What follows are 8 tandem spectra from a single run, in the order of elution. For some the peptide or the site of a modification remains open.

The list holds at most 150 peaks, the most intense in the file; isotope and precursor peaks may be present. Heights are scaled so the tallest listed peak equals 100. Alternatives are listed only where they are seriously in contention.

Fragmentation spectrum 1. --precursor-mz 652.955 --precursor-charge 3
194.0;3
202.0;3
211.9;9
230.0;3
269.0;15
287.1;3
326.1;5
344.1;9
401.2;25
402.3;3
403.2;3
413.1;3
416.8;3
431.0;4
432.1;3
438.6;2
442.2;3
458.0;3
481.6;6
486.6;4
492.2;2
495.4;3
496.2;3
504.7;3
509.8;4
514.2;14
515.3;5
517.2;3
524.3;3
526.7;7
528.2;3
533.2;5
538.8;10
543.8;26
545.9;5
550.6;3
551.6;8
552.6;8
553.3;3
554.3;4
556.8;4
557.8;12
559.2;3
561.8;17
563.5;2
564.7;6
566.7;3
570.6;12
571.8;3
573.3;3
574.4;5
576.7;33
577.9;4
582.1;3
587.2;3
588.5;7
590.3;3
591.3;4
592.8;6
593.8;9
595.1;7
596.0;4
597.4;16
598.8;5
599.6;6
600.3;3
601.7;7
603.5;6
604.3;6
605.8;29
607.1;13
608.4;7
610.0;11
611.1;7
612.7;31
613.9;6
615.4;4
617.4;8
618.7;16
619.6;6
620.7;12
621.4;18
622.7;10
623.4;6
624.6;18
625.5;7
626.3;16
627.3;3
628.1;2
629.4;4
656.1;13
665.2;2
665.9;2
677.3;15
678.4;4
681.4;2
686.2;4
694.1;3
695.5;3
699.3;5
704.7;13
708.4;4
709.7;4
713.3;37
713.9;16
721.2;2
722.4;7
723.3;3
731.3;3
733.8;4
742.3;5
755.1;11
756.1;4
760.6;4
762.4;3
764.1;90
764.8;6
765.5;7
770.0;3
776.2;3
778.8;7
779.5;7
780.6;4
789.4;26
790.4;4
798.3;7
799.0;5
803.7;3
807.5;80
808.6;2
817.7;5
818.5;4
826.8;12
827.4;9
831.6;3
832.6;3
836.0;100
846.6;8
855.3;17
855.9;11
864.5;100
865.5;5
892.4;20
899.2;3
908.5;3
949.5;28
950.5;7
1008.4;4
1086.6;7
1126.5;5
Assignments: 401.2 = y3+ +PER | 677.3 = y5+ +YI | 892.4 = y8+ +GAS | 949.5 = y9+ +G | 543.8 = y10++ +H | 612.7 = y11++ +H | 656.1 = y12++ +S | 713.3 = y13++ +D | 764.1 = y14++ +T | 807.5 = y15++ +S | 538.8 = y15+++ | 836.0 = y16++ +G | 557.8 = y16+++ | 864.5 = y17++ +G | 576.7 = y17+++ | 230.0 = b3+ +GGS[Formyl] | 344.1 = b5+ +GG | 431.0 = b6+ +S | 1008.4 = b11+ | 561.8 = b13++ +GG | 597.4 = b14++ +A | 827.4 = b18++ | 211.9 = b3-H2O+ | 269.0 = b4-H2O+ | 202.0 = a3+ | 514.2 = y4+ or b7-H2O+ | 402.3 = y3+ isotope | 678.4 = y5+ isotope
Candidate sequences:
  GGS[Formyl]GGSTDSHHGGASYIPER (prob. 0.45)
  [Formyl]-GGSGGSTDSHHGGASYIPER (prob. 0.45)
These differ only in where the modification sits.

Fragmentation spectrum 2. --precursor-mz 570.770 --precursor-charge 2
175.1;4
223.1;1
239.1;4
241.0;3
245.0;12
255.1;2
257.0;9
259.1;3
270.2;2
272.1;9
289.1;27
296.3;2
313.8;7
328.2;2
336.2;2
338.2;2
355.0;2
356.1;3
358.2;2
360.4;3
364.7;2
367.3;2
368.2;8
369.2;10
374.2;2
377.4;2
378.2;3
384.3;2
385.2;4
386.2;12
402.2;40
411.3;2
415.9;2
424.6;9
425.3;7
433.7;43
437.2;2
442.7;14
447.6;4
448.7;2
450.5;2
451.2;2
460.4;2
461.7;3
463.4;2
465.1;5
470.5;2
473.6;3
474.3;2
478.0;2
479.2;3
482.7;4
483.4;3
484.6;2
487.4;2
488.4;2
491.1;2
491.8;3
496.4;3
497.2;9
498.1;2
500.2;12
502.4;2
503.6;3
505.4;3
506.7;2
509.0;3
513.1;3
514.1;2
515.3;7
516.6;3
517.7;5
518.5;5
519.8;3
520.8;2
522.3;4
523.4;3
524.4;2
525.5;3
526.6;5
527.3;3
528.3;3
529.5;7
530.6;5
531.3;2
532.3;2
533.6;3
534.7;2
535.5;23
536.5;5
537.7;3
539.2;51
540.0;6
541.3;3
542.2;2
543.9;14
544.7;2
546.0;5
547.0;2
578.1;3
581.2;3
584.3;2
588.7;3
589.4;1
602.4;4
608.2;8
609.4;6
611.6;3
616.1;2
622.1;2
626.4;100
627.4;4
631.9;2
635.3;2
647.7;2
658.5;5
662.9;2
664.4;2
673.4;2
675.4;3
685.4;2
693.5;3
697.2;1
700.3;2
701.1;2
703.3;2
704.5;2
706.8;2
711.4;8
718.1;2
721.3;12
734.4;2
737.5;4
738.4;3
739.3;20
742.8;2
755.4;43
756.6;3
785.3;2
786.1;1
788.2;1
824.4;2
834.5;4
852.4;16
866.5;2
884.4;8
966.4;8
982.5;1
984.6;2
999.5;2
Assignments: 175.1 = y1+ +R | 289.1 = y2+ +N | 402.2 = y3+ +I | 539.2 = y4+ +H | 626.4 = y5+ +S | 755.4 = y6+ +E | 884.4 = y7+ +E | 442.7 = y7++ | 500.2 = y8++ +D | 257.0 = b2+ +[Formyl]-LD | 386.2 = b3+ +E | 515.3 = b4+ +E | 739.3 = b6+ +SH | 852.4 = b7+ +I | 966.4 = b8+ +N | 272.1 = y2-NH3+ | 385.2 = y3-NH3+ | 608.2 = y5-H2O+ | 433.7 = y7-H2O++ | 239.1 = b2-H2O+ | 368.2 = b3-H2O+ | 497.2 = b4-H2O+ | 584.3 = b5-H2O+ | 721.3 = b6-H2O+ | 369.2 = y6-H2O++ or b3-NH3+ | 498.1 = b4-H2O+ isotope | 627.4 = y5+ isotope | 756.6 = y6+ isotope
Candidate sequences:
  [Formyl]-LDEESHINR (prob. 0.90)

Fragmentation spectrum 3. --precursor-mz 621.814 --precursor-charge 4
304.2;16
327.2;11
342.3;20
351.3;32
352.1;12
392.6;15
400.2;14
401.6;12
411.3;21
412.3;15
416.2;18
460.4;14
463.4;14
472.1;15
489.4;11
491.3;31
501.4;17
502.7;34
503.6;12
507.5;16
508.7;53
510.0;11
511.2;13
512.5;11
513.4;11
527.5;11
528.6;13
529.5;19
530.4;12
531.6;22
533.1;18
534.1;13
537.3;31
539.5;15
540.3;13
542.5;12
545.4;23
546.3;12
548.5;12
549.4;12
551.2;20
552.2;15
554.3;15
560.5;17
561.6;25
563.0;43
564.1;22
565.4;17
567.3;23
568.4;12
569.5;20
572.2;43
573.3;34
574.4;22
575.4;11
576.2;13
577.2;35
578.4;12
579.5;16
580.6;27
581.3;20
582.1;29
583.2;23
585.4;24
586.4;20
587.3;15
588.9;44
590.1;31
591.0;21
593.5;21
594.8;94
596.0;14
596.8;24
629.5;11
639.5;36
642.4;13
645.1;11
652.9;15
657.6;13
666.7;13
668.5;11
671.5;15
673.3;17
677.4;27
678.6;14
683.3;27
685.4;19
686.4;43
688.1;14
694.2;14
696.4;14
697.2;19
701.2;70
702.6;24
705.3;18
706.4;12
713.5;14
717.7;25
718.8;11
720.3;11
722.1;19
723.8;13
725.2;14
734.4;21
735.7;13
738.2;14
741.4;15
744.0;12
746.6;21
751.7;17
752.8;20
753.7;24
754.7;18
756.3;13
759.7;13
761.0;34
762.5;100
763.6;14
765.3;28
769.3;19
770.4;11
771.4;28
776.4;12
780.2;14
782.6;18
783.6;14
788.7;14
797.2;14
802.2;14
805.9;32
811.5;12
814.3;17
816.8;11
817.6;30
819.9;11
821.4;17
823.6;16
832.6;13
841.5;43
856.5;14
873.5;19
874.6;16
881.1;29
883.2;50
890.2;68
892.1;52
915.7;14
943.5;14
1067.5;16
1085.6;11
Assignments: 491.3 = y4+ | 701.2 = y6+ +PL | 351.3 = y6++ | 762.5 = y14++ | 508.7 = y14+++ | 890.2 = y17++ +PAS | 551.2 = b5+ | 705.3 = b7+ +GP | 629.5 = b13++ | 892.1 = b18++ | 805.9 = y15++ or b16++ | 841.5 = y16++ or b17++ | 873.5 = y8+ or b9+
Candidate sequences:
  TATYNGPPASPSLSHEATPLSQTR at M+1 (prob. 0.98)

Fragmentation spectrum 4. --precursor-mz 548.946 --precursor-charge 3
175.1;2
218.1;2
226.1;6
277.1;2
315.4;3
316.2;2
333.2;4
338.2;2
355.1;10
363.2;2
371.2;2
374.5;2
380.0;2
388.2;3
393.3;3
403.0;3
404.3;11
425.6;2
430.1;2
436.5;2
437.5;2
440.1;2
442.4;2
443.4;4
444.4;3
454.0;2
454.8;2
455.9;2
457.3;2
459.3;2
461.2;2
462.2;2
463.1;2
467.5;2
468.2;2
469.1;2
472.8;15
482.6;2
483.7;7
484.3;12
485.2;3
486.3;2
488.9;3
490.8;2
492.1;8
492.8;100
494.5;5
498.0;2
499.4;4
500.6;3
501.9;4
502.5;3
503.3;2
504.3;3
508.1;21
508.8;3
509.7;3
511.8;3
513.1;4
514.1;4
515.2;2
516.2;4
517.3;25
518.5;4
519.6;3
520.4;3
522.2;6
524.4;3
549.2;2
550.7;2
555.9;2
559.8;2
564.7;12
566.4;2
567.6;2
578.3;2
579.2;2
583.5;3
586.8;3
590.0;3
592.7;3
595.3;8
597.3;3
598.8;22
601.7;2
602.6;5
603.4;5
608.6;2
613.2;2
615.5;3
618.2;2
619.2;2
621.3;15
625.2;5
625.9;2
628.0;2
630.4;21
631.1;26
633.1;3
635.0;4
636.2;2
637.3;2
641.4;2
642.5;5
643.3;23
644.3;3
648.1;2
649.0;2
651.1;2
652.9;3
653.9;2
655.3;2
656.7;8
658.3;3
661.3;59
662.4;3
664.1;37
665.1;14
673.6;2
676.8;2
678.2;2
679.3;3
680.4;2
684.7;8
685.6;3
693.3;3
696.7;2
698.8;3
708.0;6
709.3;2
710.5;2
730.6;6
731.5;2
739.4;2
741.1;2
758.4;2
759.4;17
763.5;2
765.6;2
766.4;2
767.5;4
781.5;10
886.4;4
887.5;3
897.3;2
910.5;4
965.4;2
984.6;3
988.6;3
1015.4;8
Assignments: 218.1 = y2+ +AK | 333.2 = y3+ +N[Deamidated] | 404.3 = y4+ +A | 517.3 = y5+ +I | 630.4 = y6+ +I | 759.4 = y7+ +E | 984.6 = y9+ +PQ | 492.8 = y9++ | 661.3 = b6+ | 758.4 = b7+ +P | 886.4 = b8+ +Q | 1015.4 = b9+ +E | 508.1 = b9++ | 564.7 = b10++ +I | 621.3 = b11++ +I | 643.3 = b6-H2O+ | 518.5 = y5+ isotope | 644.3 = b6-H2O+ isotope | 662.4 = b6+ isotope
Candidate sequences:
  M[Oxidation]EPSSLPQEIIAN[Deamidated]AK (prob. 0.98)

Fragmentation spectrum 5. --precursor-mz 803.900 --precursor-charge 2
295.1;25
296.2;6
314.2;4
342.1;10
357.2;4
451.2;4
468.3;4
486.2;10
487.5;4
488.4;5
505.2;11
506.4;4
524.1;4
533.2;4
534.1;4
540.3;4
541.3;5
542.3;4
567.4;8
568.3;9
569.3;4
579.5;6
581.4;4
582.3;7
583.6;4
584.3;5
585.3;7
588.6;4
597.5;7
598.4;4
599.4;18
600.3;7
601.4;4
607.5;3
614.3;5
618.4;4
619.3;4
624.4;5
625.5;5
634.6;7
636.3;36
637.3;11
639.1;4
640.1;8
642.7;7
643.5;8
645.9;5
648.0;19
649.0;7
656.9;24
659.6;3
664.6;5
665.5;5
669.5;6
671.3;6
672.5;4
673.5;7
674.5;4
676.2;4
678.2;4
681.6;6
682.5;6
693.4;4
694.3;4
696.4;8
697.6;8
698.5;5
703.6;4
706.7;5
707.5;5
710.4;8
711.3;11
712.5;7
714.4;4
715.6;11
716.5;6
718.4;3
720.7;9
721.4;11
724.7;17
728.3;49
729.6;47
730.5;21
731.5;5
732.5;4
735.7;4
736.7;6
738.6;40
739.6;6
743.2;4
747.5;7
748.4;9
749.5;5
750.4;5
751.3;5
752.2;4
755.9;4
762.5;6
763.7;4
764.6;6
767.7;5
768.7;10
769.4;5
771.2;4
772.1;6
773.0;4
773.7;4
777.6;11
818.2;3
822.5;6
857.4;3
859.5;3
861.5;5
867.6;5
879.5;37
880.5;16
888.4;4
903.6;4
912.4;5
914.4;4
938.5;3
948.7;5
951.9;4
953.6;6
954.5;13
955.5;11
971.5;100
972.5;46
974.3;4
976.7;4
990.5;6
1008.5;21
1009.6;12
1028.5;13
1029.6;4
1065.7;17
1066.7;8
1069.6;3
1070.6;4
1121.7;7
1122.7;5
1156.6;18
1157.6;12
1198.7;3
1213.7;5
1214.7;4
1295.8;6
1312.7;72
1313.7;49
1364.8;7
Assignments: 295.1 = y2+ +YI | 451.2 = y4+ +GV | 636.3 = y6+ +GQ | 822.5 = y7+ +W | 879.5 = y8+ +G | 1008.5 = y9+ +E | 357.2 = b3+ +NKN | 486.2 = b4+ +E | 599.4 = b5+ +L | 728.3 = b6+ +E | 971.5 = b8+ +GW | 1028.5 = b9+ +G | 1156.6 = b10+ +Q | 1312.7 = b12+ +GV | 656.9 = b12++ | 738.6 = b13++ +Y | 990.5 = y9-H2O+ | 468.3 = b4-H2O+ | 581.4 = b5-H2O+ | 582.3 = b5-NH3+ | 710.4 = b6-H2O+ | 711.3 = b6-NH3+ | 954.5 = b8-NH3+ | 600.3 = b5+ isotope | 637.3 = y6+ isotope | 880.5 = y8+ isotope | 972.5 = b8+ isotope | 1009.6 = y9+ isotope | 1029.6 = b9+ isotope | 1157.6 = b10+ isotope | 1313.7 = b12+ isotope
Candidate sequences:
  NKNELEGWGQGVYI (prob. 0.99)

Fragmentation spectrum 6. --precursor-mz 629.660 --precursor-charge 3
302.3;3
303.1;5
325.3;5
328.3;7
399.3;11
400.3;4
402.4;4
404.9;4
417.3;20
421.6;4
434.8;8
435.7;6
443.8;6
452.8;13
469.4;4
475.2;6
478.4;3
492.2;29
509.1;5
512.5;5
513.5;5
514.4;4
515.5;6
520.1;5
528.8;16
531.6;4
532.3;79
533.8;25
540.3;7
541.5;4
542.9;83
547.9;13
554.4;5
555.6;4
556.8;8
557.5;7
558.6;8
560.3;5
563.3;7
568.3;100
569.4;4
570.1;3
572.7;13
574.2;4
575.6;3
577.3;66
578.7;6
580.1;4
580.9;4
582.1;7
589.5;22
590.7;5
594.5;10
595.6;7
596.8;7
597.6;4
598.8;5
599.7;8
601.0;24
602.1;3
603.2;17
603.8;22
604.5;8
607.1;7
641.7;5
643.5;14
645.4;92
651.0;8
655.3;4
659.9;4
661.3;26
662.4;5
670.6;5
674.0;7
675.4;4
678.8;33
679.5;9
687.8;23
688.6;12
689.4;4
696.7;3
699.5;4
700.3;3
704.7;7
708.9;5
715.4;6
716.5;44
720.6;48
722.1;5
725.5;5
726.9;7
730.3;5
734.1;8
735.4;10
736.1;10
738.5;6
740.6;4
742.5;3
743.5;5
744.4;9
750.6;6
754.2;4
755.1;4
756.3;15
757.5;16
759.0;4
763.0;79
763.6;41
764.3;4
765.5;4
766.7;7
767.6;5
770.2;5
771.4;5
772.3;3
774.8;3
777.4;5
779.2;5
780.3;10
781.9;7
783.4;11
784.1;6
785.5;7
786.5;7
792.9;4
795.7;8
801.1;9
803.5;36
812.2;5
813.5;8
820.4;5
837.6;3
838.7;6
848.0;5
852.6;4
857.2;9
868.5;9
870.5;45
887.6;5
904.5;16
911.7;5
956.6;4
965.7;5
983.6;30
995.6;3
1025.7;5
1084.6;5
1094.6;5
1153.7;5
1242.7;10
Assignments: 417.3 = y3+ +NQR | 532.3 = y4+ +D | 645.4 = y5+ +L | 716.5 = y6+ +A | 803.5 = y7+ +S | 904.5 = y8+ +T | 452.8 = y8++ | 643.5 = b7+ | 813.5 = b9+ +IG | 870.5 = b10+ +G | 983.6 = b11+ +L | 492.2 = b11++ | 1084.6 = b12+ +T | 542.9 = b12++ | 1242.7 = b14+ +SA | 678.8 = b15++ +L | 736.1 = b16++ +D | 857.2 = b18++ +NQ | 399.3 = y3-H2O+ | 325.3 = b4-H2O+ | 738.5 = b8-H2O+ | 533.8 = b12-H2O++
Candidate sequences:
  [Formyl]-GGSLKGDIGGLTSALDNQR (prob. 0.35)
  GGS[Formyl]LKGDIGGLTSALDNQR (prob. 0.35)
These differ only in where the modification sits.

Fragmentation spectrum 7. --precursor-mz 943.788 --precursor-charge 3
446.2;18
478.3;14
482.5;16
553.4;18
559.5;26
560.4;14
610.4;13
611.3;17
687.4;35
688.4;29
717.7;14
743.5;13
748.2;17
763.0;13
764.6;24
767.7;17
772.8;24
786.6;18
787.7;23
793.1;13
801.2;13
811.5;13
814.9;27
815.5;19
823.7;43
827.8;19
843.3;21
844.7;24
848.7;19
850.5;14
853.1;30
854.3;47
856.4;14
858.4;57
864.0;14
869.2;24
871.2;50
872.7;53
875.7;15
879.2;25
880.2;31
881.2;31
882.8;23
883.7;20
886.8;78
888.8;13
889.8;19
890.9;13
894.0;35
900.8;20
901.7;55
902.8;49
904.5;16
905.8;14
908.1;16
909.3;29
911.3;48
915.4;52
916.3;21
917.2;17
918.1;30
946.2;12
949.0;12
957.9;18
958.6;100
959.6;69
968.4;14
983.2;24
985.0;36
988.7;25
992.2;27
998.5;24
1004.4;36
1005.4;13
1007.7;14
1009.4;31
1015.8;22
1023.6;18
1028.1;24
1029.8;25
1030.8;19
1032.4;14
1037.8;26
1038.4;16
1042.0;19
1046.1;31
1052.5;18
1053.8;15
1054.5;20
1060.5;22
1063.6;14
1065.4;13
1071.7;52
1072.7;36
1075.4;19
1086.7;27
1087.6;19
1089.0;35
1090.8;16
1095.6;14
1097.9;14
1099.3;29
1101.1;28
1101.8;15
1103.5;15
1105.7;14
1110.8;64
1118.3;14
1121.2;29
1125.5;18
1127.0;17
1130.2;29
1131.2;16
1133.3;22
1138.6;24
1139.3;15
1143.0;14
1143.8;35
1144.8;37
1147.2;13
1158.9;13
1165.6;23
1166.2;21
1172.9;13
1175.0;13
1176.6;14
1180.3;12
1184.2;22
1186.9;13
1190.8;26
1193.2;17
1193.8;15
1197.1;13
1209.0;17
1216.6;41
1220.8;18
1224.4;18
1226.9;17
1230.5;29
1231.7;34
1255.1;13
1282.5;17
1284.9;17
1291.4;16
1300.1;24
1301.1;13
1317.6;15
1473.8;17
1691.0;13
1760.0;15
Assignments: 446.2 = y4+ | 559.5 = y5+ +L | 687.4 = y6+ +Q | 786.6 = y7+ +V | 901.7 = y8+ +D | 958.6 = y9+ +G | 1071.7 = y10+ +L | 872.7 = y17++ | 1086.7 = b10+ | 1143.8 = b11+ +G | 1230.5 = b12+ +S | 1317.6 = b13+ +S | 823.7 = b16++ +EQA | 880.2 = b17++ +L | 871.2 = b17-H2O++ | 959.6 = y9+ isotope | 1072.7 = y10+ isotope | 1087.6 = b10+ isotope
Candidate sequences:
  [Formyl]-DAALTEQEAEGSSEQALLGDVQLDVGR (prob. 0.60)
  DAALT[Formyl]EQEAEGSSEQALLGDVQLDVGR (prob. 0.15)
These differ only in where the modification sits.

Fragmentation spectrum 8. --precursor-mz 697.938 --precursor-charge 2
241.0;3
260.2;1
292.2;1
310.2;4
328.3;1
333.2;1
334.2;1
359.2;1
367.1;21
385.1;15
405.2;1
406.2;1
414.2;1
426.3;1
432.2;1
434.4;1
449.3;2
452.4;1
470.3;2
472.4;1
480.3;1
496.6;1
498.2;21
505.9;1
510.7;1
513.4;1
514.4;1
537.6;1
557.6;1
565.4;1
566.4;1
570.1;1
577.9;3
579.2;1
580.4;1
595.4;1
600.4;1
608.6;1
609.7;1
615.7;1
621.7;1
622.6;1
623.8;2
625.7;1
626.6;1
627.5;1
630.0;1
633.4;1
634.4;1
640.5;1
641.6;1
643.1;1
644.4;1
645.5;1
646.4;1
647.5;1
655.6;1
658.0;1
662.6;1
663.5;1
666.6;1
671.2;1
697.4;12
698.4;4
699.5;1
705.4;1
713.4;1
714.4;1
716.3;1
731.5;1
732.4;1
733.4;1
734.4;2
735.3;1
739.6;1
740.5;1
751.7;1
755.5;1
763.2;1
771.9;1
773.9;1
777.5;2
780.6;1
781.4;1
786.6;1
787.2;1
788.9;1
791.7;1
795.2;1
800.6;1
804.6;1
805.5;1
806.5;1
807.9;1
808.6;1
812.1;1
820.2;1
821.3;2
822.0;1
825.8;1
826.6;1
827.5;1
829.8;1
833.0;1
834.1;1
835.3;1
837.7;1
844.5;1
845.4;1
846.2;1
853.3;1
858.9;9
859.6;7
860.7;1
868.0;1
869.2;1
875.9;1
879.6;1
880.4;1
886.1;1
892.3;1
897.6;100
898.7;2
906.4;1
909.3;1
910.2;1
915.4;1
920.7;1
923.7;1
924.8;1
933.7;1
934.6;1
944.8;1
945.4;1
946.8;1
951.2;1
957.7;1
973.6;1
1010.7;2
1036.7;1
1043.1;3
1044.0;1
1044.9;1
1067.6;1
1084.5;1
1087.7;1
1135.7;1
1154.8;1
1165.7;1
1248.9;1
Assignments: 897.6 = y8+ | 449.3 = y8++ | 577.9 = y11++ +SGI | 241.0 = b2+ +[Formyl]-LV | 385.1 = b4+ +SG | 498.2 = b5+ +I | 310.2 = b3-H2O+ | 367.1 = b4-H2O+ | 470.3 = a5+ | 898.7 = y8+ isotope
Candidate sequences:
  [Formyl]-LVSGIPSLQIVLK (prob. 0.90)

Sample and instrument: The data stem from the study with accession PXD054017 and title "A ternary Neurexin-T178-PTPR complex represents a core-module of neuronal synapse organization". Species in the dataset: Mus musculus and Rattus norvegicus. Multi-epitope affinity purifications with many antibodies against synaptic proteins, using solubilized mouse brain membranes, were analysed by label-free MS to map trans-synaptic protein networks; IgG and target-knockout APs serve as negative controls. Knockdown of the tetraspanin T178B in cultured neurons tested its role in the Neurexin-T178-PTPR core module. Protease: trypsin. The technique used to fragment the peptides was CID. Expect fragment mass errors of up to 0.5 m/z.